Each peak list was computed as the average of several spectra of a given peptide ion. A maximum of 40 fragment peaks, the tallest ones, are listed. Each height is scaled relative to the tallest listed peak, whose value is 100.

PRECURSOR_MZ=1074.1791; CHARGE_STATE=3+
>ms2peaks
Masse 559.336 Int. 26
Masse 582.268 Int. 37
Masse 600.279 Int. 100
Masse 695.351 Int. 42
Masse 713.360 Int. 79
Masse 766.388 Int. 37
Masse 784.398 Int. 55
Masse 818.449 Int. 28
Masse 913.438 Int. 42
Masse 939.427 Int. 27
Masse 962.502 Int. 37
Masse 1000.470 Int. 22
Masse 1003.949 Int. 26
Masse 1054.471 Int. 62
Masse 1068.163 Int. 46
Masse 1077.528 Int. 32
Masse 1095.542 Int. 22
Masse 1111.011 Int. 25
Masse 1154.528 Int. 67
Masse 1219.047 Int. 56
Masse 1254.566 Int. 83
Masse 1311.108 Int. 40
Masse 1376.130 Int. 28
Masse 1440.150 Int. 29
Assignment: ELVEEIAESLTENEDKEGQDGSSTAGLLEK (0.90)
Modified residues: none
Elemental formula: C133H218N34O58
Cleavages seen: 13 of 29
Fragment matches: y5+ at 559.336, b5-H2O+ at 582.268, b5+ at 600.279, b6-H2O+ at 695.351, b6+ at 713.360, b7-H2O+ at 766.388, b7+ at 784.398, y8+ at 818.449, b8+ at 913.438, y18++ at 939.427, y10+ at 962.502, b9+ at 1000.470, y19++ at 1003.949, y20++ at 1054.471, p-H2O+++ at 1068.163, y11+ at 1077.528, b10-H2O+ at 1095.542, y21++ at 1111.011, y22++ at 1154.528, y23++ at 1219.047, y24++ at 1254.566, y25++ at 1311.108, y27++ at 1440.150

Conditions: The sample comes from Zea mays. Fragmentation mode: CID.